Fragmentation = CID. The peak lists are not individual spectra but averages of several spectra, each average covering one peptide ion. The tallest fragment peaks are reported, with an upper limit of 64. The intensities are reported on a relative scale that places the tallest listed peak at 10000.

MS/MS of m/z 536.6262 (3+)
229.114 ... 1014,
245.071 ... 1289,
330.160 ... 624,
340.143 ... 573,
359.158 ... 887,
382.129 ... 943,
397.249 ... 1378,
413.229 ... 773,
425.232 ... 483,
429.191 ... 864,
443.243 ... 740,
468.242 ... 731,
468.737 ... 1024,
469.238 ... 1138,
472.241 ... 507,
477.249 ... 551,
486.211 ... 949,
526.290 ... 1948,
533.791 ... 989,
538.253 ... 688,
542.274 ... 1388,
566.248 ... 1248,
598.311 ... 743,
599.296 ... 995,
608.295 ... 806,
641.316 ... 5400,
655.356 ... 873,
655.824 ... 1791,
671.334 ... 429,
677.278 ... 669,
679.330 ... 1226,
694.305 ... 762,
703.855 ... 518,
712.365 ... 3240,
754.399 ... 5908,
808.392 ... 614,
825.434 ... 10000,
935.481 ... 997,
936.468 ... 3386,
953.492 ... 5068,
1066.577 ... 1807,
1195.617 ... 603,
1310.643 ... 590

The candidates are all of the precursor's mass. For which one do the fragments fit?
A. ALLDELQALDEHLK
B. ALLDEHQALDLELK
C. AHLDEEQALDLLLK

Option A: ALLDELQALDEHLK.

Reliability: 99%
Peak assignments: y3 at 397.25, y4 at 526.29, y5 at 641.32, y6 at 754.40, y7 at 825.43, y8 at 953.49, y8 2+ at 477.25, y9 at 1066.58, y9 2+ at 533.79, y10 at 1195.62, y10 2+ at 598.31, y11 at 1310.64, y11 2+ at 655.82, y12 2+ at 712.37, b4 at 413.23, b5 at 542.27, b6 at 655.36, y8-H2O at 935.48, y8-NH3 at 936.47, y8-H2O 2+ at 468.24, y8-NH3 2+ at 468.74, y12-NH3 2+ at 703.86, internal LD at 229.11, internal DE at 245.07, internal DEH at 382.13, internal ALDE at 429.19, internal DELQ at 486.21, y8-NH3 2+ 13C at 469.24